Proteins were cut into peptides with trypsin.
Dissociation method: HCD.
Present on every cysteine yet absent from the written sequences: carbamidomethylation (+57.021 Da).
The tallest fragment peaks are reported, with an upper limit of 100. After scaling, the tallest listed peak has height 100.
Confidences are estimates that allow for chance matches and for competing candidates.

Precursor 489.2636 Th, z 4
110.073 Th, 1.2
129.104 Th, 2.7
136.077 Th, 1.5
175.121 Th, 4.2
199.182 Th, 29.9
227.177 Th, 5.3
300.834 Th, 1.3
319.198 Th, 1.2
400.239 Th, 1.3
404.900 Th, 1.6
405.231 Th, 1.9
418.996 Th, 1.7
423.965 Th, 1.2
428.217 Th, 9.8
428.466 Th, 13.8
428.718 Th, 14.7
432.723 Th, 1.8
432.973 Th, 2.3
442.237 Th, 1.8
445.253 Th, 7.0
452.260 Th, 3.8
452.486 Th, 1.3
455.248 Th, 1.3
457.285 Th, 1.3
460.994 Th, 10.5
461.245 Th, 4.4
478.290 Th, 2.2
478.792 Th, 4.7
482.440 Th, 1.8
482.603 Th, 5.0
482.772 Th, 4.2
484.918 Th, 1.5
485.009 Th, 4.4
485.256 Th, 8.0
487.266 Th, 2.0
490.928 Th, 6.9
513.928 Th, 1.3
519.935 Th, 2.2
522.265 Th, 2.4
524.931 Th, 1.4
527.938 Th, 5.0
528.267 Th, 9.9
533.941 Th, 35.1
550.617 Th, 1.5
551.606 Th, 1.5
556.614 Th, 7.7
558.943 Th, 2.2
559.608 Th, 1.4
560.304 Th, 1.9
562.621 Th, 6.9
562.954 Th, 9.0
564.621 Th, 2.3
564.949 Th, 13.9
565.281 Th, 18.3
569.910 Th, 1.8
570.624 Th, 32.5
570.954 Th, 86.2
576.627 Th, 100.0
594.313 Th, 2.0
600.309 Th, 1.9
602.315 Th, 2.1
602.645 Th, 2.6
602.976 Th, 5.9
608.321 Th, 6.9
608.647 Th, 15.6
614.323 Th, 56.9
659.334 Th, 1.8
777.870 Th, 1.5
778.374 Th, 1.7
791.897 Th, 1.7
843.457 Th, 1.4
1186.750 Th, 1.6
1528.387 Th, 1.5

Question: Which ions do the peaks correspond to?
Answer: 175.121: y1; 199.182: a2; 227.177: b2; 319.198: y7(3+); 400.239: y6(2+); 404.900: y9(3+); 405.231: y9(3+)+i; 432.723: y13(4+); 432.973: y13(4+)+i; 460.994: y14(4+); 461.245: y14(4+)+i; 478.290: y7(2+); 485.009: parent-17(4+); 485.256: parent-17(4+)+i; 487.266: y4; 490.928: y11(3+); 533.941: y12(3+); 576.627: y13(3+); 614.323: y14(3+); 791.897: y12-17(2+)

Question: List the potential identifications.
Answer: LLQEEEQERRRPQSR
How sure: 0.99
Not ruled out: nothing close